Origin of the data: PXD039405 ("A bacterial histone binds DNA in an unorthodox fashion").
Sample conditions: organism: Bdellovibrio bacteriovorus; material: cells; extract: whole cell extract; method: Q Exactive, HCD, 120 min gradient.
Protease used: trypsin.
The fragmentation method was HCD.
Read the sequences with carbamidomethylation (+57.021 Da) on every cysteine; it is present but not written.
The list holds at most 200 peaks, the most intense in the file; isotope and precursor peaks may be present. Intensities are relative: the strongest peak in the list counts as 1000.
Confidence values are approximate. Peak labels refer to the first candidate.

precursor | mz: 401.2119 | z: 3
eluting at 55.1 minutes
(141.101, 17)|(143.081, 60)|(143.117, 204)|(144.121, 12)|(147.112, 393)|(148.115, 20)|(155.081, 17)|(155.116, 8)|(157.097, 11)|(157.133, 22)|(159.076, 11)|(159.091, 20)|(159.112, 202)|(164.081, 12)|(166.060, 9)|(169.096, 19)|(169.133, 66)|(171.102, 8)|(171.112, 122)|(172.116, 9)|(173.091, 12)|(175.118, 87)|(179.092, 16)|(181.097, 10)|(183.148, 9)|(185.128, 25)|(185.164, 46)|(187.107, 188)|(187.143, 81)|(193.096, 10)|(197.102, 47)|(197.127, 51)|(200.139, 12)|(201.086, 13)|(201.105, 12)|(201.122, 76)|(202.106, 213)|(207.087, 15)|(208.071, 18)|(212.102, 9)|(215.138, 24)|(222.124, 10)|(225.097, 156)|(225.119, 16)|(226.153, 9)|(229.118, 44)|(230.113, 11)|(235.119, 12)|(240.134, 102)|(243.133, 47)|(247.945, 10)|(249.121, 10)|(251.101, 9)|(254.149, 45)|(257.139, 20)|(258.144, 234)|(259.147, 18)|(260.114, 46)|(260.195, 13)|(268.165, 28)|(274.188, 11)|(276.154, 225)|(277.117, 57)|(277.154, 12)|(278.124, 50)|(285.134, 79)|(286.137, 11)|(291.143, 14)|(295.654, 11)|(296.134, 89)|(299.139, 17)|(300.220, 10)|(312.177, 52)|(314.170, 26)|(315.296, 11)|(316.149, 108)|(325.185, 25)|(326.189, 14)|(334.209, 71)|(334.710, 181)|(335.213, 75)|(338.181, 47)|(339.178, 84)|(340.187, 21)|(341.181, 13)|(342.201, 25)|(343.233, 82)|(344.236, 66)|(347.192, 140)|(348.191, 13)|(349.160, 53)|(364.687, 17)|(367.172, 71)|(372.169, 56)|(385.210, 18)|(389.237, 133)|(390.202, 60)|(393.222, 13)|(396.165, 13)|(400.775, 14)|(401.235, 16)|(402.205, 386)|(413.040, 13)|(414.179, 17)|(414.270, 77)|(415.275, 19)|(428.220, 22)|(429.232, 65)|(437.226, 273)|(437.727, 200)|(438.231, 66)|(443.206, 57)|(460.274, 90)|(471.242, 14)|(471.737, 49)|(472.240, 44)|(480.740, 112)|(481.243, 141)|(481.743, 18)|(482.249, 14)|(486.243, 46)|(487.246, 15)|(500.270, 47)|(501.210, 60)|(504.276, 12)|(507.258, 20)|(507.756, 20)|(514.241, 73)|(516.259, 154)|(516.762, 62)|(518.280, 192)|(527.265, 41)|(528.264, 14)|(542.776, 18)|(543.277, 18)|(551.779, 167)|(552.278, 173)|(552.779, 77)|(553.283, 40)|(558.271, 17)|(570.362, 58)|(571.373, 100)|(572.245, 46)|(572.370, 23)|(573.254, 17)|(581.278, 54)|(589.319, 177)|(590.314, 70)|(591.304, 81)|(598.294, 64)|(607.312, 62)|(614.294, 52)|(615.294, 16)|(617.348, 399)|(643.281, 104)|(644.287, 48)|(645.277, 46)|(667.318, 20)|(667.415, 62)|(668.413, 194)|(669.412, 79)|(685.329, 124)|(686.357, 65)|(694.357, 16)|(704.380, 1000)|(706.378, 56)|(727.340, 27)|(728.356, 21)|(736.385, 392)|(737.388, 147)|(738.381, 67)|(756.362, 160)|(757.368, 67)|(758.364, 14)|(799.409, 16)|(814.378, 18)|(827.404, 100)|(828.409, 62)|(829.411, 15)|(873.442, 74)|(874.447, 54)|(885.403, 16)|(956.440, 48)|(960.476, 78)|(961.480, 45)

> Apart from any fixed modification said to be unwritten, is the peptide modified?
No reportable modification.

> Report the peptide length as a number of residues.
Residues: 11.

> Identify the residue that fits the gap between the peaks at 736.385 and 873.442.
With a residue mass of 137.059, histidine (H) matches the gap of 137.057.

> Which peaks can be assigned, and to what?
y1 at 147.112; y2 at 276.154; y3 at 347.192; y4 at 460.274; y5 at 589.319; y6 at 736.385; y7 at 873.442; y7^2 at 437.226; y8 at 960.476; y8^2 at 480.740; y9^2 at 516.259; y10^2 at 551.779; b2 at 171.112; b8^2 at 428.220; y2-H2O at 258.144; y8-H2O^2 at 471.737; y9-H2O^2 at 507.258; y10-H2O^2 at 542.776; a2 at 143.117; AAS-H2O internal at 212.102; AAS internal at 230.113; ASH-H2O internal at 278.124; ASH internal at 296.134; ELA internal at 314.170; AASH internal at 367.172; FEL internal at 390.202; HFE-H2O internal at 396.165; HFE internal at 414.179; SHFE internal at 501.210; a2 iso1 at 144.121; y1 iso1 at 148.115; b2 iso1 at 172.116; y2-H2O iso1 at 259.147; y2 iso1 at 277.154; y7^2 iso1 at 437.727; y7^2 iso2 at 438.231; y8-H2O^2 iso1 at 472.240; y9-H2O^2 iso1 at 507.756; y9^2 iso1 at 516.762; y10-H2O^2 iso1 at 543.277; y10^2 iso1 at 552.278; y10^2 iso2 at 552.779; y10^2 iso3 at 553.283; y6 iso1 at 737.388; y7 iso1 at 874.447; y8 iso1 at 961.480

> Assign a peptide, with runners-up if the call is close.
VAASHFELAEK - 99%

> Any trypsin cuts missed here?
No missed sites.

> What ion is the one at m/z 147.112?
At m/z 147.112: y1, corresponding to the last residue (K), charge 1+.

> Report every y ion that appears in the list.
y1, y2, y3, y4, y5, y6, y7, y8, y9 and y10.

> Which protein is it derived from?
Aspartate carbamoyltransferase (B9G79_14240, A0A1Z3NAZ5, Bdellovibrio bacteriovorus), residues 168 to 178.